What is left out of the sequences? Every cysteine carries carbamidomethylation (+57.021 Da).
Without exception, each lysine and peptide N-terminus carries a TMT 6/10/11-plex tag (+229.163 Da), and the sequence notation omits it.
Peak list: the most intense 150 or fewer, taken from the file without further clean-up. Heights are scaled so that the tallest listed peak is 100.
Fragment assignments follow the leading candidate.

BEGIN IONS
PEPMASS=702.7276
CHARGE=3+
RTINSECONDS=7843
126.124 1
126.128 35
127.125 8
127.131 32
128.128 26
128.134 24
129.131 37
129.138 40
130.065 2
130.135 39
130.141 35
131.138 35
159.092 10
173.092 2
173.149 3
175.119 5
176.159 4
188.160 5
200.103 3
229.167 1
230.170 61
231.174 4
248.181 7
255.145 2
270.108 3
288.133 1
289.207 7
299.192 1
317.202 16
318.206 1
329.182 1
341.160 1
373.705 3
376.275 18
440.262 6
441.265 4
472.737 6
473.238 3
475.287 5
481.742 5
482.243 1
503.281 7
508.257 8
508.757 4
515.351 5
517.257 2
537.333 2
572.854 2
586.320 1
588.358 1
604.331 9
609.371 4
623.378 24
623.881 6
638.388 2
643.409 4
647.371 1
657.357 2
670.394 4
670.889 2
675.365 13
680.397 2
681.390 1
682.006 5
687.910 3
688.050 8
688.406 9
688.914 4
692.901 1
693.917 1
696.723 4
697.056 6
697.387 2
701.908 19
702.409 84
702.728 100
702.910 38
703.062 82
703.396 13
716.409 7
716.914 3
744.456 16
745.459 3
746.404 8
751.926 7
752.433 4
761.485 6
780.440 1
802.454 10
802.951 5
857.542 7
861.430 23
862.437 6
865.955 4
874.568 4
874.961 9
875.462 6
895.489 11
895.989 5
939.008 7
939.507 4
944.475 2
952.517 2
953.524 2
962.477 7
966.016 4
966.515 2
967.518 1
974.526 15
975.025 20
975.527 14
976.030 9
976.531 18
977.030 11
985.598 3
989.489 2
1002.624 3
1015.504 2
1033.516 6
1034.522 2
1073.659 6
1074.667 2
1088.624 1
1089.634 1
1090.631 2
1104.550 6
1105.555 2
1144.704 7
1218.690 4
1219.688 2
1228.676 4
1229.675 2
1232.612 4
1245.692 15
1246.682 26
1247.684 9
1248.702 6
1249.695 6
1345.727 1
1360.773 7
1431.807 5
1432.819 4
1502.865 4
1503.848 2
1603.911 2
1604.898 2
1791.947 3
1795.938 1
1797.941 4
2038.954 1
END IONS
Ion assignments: 376.275 = y1+, 761.485 = y4+, 874.568 = y5+, 1002.624 = y6+, 1073.659 = y7+, 537.333 = y7++, 1144.704 = y8+, 572.854 = y8++, 623.378 = y9++, 1360.773 = y10+, 1431.807 = y11+, 716.409 = y11++, 751.926 = y12++, 1603.911 = y13+, 802.454 = y13++, 895.489 = y14++, 317.202 = b1+, 503.281 = b2+, 604.331 = b3+, 675.365 = b4+, 746.404 = b5+, 861.430 = b6+, 962.477 = b7+, 1033.516 = b8+, 1104.550 = b9+, 1232.612 = b10+, 865.955 = b14++, 515.351 = y2-NH3+, 643.409 = y3-NH3+, 744.456 = y4-NH3+, 857.542 = y5-NH3+, 985.598 = y6-NH3+, 586.320 = b3-H2O+, 657.357 = b4-H2O+, 944.475 = b7-H2O+, 1015.504 = b8-H2O+, 289.207 = a1+, 475.287 = a2+, 647.371 = a4+, 696.723 = prec-H2O+++, 697.056 = prec-NH3+++, 702.728 = prec+++, 173.092 = int. TA, 200.103 = int. AQ, 288.133 = int. WT, 159.092 = Imm-W, 230.170 = tag ion, 126.124 = reporter ion, 126.128 = reporter ion, 127.125 = reporter ion, 127.131 = reporter ion, 128.128 = reporter ion, 128.134 = reporter ion, 129.131 = reporter ion, 129.138 = reporter ion, 130.135 = reporter ion, 130.141 = reporter ion, 131.138 = reporter ion, 231.174 = tag ion iso1, 318.206 = b1+ iso1, 623.881 = y9++ iso1, 697.387 = prec-NH3+++ iso1, 703.062 = prec+++ iso1, 703.396 = prec+++ iso2, 716.914 = y11++ iso1, 745.459 = y4-NH3+ iso1, 752.433 = y12++ iso1, 802.951 = y13++ iso1, 862.437 = b6+ iso1, 895.989 = y14++ iso1, 1034.522 = b8+ iso1, 1074.667 = y7+ iso1, 1105.555 = b9+ iso1, 1432.819 = y11+ iso1
Leading candidate: SWTAADTAAQITQRK
P(correct): 0.99
Next best: none close
Chemical formula: C86[13C]8H154N24[15N]2O28; Error: -1.2 ppm; Share of listed intensity explained: 65%; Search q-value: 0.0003; Order taken from the database: T12-R14

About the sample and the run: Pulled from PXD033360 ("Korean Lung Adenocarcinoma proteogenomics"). Sample species: Homo sapiens. Experimental condition: material: lung tissue; clinical group: never-smoker lung adenocarcinoma without EGFR or ALK alteration; extract: tryptic peptides, high-pH reversed-phase fraction, global proteome; fraction: 8. Proteolytic enzyme: trypsin. Mass spectrometer: Q Exactive. Fragmentation method: HCD.